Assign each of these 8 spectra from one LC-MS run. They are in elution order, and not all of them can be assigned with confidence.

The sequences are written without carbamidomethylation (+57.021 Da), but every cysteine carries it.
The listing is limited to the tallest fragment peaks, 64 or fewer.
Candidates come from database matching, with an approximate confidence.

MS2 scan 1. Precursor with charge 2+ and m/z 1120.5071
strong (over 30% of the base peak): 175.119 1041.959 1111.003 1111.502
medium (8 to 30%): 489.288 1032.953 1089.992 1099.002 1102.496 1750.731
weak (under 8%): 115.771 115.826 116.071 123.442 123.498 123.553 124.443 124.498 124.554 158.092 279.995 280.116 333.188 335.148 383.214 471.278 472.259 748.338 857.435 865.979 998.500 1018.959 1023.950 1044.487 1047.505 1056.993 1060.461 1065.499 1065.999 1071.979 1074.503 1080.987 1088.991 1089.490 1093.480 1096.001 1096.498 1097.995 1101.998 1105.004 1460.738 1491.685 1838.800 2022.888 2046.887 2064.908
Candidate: ATATSCRPCPCPYIDASRR with an M+1 precursor - 40%
Peak annotations:
158.09  y(1)-17
175.12  y(1)
471.28  y(4)-18
472.26  y(4)-17
489.29  y(4)
748.34  b(7)
1023.95  b(18)-18^2+
1032.95  b(18)^2+
1111.00  precursor-18^2+
1111.50  precursor-17^2+
1491.69  y(12)
1750.73  b(15)
2046.89  b(18)-18
2064.91  b(18)

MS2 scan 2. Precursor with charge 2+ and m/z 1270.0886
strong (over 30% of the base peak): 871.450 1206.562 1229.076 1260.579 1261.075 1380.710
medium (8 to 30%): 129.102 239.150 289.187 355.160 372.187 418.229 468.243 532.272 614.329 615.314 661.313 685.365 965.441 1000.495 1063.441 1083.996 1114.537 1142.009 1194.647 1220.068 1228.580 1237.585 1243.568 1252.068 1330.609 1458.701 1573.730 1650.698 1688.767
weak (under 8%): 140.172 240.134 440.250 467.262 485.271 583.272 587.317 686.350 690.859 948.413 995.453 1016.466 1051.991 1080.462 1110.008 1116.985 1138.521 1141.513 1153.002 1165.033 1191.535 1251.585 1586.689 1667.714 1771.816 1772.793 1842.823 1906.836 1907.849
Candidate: QKDIFAM(ox)DDKSENEPIENEAAK with an M+1 precursor - 99%
Peak annotations:
129.10  y(1)-18
239.15  b(2)-18
240.13  b(2)-17
289.19  y(3)
355.16  b(3)-17
372.19  b(3)
418.23  y(4)
467.26  b(4)-18
468.24  b(4)-17
485.27  b(4)
532.27  y(5)
583.27  int(PIENE)
614.33  b(5)-18
615.31  b(5)-17
661.31  y(6)
685.37  b(6)-18
686.35  b(6)-17
871.45  y(8)
948.41  b(8)-17
965.44  b(8)
1000.50  y(9)
1016.47  b(9)-64
1051.99  y(19)-64^2+
1063.44  b(9)-17
1080.46  b(9)
1084.00  y(19)^2+
1114.54  y(10)
1116.99  b(19)-17^2+
1141.51  y(20)^2+
1142.01  y(20)^2+ iso1
1191.54  b(10)-17
1237.59  precursor-64^2+
1243.57  y(11)
1260.58  precursor-18^2+
1261.08  precursor-17^2+
1330.61  y(12)
1458.70  y(13)
1573.73  y(14)
1650.70  b(14)-17
1667.71  b(14)
1688.77  y(15)
1842.82  y(17)-64
1906.84  y(17)
1907.85  y(17) iso1

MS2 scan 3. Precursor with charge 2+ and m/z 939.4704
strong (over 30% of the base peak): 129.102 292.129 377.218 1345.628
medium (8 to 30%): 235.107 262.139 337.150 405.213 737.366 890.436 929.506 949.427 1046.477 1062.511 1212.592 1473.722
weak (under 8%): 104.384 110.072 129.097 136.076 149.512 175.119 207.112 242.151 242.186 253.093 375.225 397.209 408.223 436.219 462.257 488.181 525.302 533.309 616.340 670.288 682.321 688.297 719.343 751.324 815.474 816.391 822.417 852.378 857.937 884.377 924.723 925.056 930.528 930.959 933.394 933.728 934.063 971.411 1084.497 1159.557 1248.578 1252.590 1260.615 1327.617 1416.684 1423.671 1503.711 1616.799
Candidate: YAGLKPGELPTCESLKD - 99%
Peak annotations:
136.08  imm Y
207.11  a(2)
235.11  b(2)
242.15  int(AGL)
242.19  int(LK)
262.14  y(2)
292.13  b(3)
375.23  y(3)
377.22  a(4)
397.21  int(PGEL)
405.21  b(4)
462.26  y(4)
488.18  int(PTCE)
533.31  b(5)
688.30  int(PTCESL)
737.37  y(13)^2+
751.32  y(6)
822.42  y(15)^2+
852.38  y(7)
857.94  y(16)^2+
929.51  b(9)
930.96  precursor-17^2+
949.43  y(8)
1062.51  y(9)
1248.58  y(11)
1327.62  y(12)-18
1345.63  y(12)
1416.68  b(13)
1473.72  y(13)
1503.71  b(14)
1616.80  b(15)

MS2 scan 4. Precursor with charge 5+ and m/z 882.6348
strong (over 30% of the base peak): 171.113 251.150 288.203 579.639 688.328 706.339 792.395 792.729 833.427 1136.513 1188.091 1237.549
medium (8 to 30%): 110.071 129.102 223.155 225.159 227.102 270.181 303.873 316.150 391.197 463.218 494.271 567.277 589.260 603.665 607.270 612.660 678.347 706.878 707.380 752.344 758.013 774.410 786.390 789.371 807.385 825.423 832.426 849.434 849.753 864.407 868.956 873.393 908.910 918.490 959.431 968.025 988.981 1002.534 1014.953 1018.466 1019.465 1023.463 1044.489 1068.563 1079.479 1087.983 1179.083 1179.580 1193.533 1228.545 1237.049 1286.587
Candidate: HLPNLQTHKENPVLDVVSNPEQTAGEERGDGNSGFNEHLK with an M+2 precursor - 90%
Peak annotations:
110.07  imm H
129.10  y(1)-18
223.16  a(2)
251.15  b(2)
579.64  b(15)^3+
612.66  b(16)^3+
758.01  y(21)^3+
868.96  b(15)^2+
873.39  y(16)^2+
908.91  y(17)^2+
918.49  b(16)^2+
959.43  y(18)^2+
968.03  b(17)^2+
1002.53  b(18)-18^2+
1014.95  y(19)-17^2+
1023.46  y(19)^2+
1068.56  b(19)^2+
1079.48  y(20)-17^2+
1087.98  y(20)^2+
1136.51  y(21)^2+
1193.53  y(22)^2+
1228.55  y(23)-17^2+
1237.05  y(23)^2+
1237.55  y(23)^2+ iso1
1286.59  y(24)^2+

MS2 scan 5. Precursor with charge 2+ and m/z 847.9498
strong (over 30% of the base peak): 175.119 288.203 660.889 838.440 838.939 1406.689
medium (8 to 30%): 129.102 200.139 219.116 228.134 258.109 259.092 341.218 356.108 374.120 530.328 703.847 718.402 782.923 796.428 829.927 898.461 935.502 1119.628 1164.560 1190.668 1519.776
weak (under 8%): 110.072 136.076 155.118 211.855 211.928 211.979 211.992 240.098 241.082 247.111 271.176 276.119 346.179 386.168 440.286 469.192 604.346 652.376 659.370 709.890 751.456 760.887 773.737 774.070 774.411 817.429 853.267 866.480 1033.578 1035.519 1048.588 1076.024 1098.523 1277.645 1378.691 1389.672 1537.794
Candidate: EEDLAALRHEIELR with an M+1 precursor - 99%
Peak annotations:
110.07  imm H
175.12  y(1)
241.08  b(2)-18
259.09  b(2)
271.18  y(2)-17
288.20  y(2)
356.11  b(3)-18
374.12  b(3)
469.19  b(4)-18
530.33  y(4)
604.35  y(10)^2+
652.38  y(11)-17^2+
659.37  y(5)
660.89  y(11)^2+
703.85  b(12)^2+
709.89  y(12)-17^2+
718.40  y(12)^2+
774.41  y(13)-17^2+
782.92  y(13)^2+
796.43  y(6)
838.44  precursor-18^2+
838.94  precursor-17^2+
898.46  b(8)
935.50  y(7)-17
1035.52  b(9)
1048.59  y(8)-17
1119.63  y(9)-17
1164.56  b(10)
1190.67  y(10)-17
1277.65  b(11)
1378.69  a(12)
1389.67  b(12)-17
1406.69  b(12)
1519.78  b(13)

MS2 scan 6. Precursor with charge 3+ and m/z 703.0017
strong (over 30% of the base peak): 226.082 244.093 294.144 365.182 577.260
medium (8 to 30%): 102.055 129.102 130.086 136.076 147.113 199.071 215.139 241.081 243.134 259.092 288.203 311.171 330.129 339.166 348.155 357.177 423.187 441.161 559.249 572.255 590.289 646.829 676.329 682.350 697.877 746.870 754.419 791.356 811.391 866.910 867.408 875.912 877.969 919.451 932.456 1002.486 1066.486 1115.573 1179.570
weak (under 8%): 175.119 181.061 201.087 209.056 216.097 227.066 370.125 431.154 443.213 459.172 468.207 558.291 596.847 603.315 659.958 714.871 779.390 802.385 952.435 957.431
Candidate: ENLEEEAIIM(ox)KDVPDW(diox)K - 90%
Peak annotations:
102.06  a(1)
129.10  y(1)-18
130.09  y(1)-17
147.11  y(1)
201.09  int(EA)
215.14  int(LE-28)
216.10  a(2)
226.08  b(2)-18
227.07  b(2)-17
241.08  int(EE-18)
243.13  int(LE)
244.09  b(2)
259.09  int(EE)
330.13  int(EEA)
339.17  b(3)-18
348.16  y(2)-17
357.18  b(3)
365.18  y(2)
431.15  int(PDW(diox))
443.21  int(EEAI)
459.17  int(EEEA)
468.21  b(4)-18
558.29  y(9)-64^2+
559.25  y(4)-18
577.26  y(4)
590.29  y(9)^2+
646.83  y(10)^2+
676.33  y(5)
682.35  y(11)^2+
714.87  y(12)-64^2+
746.87  y(12)^2+
779.39  y(13)-64^2+
791.36  y(6)
802.39  y(13)-18^2+
811.39  y(13)^2+
866.91  y(14)-18^2+
867.41  y(14)-18^2+ iso1
875.91  y(14)^2+
919.45  y(7)
932.46  y(15)^2+
1002.49  y(8)-64
1066.49  y(8)
1115.57  y(9)-64
1179.57  y(9)

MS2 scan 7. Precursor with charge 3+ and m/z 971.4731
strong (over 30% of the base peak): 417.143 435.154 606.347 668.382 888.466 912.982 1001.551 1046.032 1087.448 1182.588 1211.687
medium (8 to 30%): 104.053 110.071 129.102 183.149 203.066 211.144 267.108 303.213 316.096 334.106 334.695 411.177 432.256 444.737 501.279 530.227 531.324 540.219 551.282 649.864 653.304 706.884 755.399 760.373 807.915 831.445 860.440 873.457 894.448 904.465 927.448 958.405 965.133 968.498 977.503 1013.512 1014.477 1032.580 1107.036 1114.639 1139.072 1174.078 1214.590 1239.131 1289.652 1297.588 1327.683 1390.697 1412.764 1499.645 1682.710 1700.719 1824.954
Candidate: DSMTISWHEPLSDGGSPILGYHVERK with an M+1 precursor - 99%
Peak annotations:
104.05  imm M
110.07  imm H
129.10  y(1)-18
183.15  int(PL-28)
203.07  b(2)
211.14  int(PL)
267.11  int(HE)
303.21  y(2)
316.10  b(3)-18
334.11  b(3)
334.70  y(5)^2+
411.18  int(SWH)
417.14  b(4)-18
432.26  y(3)
435.15  b(4)
444.74  y(7)^2+
501.28  y(8)^2+
530.23  b(5)-18
531.32  y(4)
540.22  int(SWHE)
606.35  y(10)^2+
649.86  y(11)^2+
668.38  y(5)
706.88  y(13)^2+
755.40  y(14)-18^2+
807.92  y(15)^2+
831.45  y(6)
888.47  y(7)
904.47  y(17)-17^2+
912.98  y(17)^2+
958.41  b(8)
965.13  precursor-18^3+
968.50  y(18)-18^2+
977.50  y(18)^2+
1001.55  y(8)
1046.03  y(19)^2+
1087.45  b(9)
1114.64  y(9)
1139.07  y(20)^2+
1174.08  y(21)-17^2+
1182.59  y(21)^2+
1211.69  y(10)
1239.13  y(22)^2+
1289.65  y(23)^2+
1297.59  b(11)
1412.76  y(13)
1499.65  b(13)
1682.71  b(16)-18
1700.72  b(16)
1824.95  y(17)

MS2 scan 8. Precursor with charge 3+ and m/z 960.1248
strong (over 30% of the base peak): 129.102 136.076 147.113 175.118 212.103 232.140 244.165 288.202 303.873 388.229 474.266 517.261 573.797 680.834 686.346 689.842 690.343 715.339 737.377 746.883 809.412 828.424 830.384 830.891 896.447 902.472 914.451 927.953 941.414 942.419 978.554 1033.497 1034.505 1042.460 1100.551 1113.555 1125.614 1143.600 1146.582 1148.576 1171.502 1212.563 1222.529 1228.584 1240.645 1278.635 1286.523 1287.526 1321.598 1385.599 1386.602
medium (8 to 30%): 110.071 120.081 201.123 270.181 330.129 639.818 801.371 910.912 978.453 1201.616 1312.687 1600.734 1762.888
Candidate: KHAHLTDTEIMTLVDETNM(ox)YEGVGR with an M+2 precursor - 99%
Peak annotations:
110.07  imm H
136.08  imm Y
175.12  y(1)
232.14  y(2)
388.23  y(4)
517.26  b(9)^2+
573.80  b(10)^2+
680.83  b(12)-18^2+
689.84  b(12)^2+
690.34  b(12)^2+ iso1
737.38  b(13)-18^2+
941.41  y(8)
942.42  y(8) iso1
1033.50  b(9)
1034.51  b(9) iso1
1042.46  y(9)
1146.58  b(10)
1171.50  y(10)
1222.53  y(11)-64
1286.52  y(11)
1287.53  y(11) iso1
1321.60  y(12)-64
1385.60  y(12)
1386.60  y(12) iso1

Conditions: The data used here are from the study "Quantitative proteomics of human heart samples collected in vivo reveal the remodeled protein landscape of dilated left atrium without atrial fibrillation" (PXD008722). Taxonomy: Homo sapiens. The proteins were cleaved with trypsin. Mass spectrometer Q Exactive, fragmentation HCD.